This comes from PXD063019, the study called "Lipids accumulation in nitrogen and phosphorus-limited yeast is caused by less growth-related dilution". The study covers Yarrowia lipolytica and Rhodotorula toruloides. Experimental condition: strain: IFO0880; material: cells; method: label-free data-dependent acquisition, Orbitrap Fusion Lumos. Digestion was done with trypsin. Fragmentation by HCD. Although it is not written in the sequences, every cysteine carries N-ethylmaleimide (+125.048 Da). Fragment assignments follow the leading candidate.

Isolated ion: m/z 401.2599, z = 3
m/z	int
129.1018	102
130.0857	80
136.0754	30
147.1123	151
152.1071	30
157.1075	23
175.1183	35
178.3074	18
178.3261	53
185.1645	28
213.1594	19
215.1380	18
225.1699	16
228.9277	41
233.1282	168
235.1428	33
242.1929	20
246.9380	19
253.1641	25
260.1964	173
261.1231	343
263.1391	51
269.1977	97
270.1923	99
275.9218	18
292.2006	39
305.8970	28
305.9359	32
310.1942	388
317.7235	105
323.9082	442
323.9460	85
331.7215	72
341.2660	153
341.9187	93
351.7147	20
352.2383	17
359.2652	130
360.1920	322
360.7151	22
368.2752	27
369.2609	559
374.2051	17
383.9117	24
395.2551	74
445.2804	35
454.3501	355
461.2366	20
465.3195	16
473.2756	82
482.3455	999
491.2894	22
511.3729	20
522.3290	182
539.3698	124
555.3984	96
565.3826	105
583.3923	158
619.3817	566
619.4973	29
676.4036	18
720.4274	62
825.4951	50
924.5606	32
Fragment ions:
- 482.3455: b4
- 619.3817: y5
- 369.2609: b3
- 310.1942: y5^2
- 454.3501: a4
- 261.1231: int. PY
- 360.1920: int. PYV
- 522.3290: y4
- 260.1964: y2
- 233.1282: int. PY-28
- 583.3923: b5
- 341.2660: a3
- 147.1123: y1
- 359.2652: y3
- 565.3826: b5-18
- 129.1018: y1-18
- 270.1923: b2
- 555.3984: a5
- 473.2756: int. PYVL
- 130.0857: y1-17
- 395.2551: prec-18^3
- 331.7215: b6-18^2
- 720.4274: y6
- 263.1391: int. YV
- 825.4951: b7-18
- 292.2006: b5^2
- 235.1428: int. YV-28
- 924.5606: b8-18
- 136.0754: imm Y
- 185.1645: int. LV-28
- 253.1641: b2-17
- 360.7151: y6^2
- 351.7147: y6-18^2
- 461.2366: int. TPYV
- 213.1594: int. LV
- 215.1380: int. LT
- 352.2383: b3-17
- 465.3195: b4-17
Shortlist:
1. RLVLTPYVLK (confidence 99%)
Modified residues: none; Calculated monoisotopic mass: 1200.7594 Da; Precursor mass error: -1.3 ppm; Bond coverage: 8 of 9; Observed mass: 1200.758 Da